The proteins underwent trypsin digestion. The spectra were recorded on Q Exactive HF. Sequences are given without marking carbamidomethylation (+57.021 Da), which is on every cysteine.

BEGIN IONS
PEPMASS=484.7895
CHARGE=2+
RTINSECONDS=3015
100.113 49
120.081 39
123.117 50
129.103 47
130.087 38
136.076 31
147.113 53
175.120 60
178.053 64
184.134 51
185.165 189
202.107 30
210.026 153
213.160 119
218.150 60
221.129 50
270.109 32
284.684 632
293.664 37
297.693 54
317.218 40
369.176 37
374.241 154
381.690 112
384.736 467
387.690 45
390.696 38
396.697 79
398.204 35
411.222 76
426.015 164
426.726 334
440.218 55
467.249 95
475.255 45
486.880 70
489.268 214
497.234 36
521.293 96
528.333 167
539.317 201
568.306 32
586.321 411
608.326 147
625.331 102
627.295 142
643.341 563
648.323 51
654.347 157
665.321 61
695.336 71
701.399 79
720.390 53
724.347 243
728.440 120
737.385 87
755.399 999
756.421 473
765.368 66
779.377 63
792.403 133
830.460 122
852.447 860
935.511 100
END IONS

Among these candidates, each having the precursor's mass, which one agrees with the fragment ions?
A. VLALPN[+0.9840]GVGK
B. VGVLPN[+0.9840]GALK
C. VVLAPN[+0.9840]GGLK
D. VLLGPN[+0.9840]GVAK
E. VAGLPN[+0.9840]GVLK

VLLGPN[+0.9840]GVAK, option D. Matched ions (b and y): 4 for A, 1 for B, 6 for C, 10 for D and 1 for E.

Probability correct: 0.90
Fragment matches: y1 (147.113); y2 (218.150); y3 (317.218); y4 (374.241); y5 (489.268); y6 (586.321); y6^2 (293.664); y7 (643.341); y8 (756.421); b2 (213.160); y1-H2O (129.103); y1-NH3 (130.087); a2 (185.165); int(GPN[+0.9840]) (270.109); int(PN[+0.9840]GV) (369.176)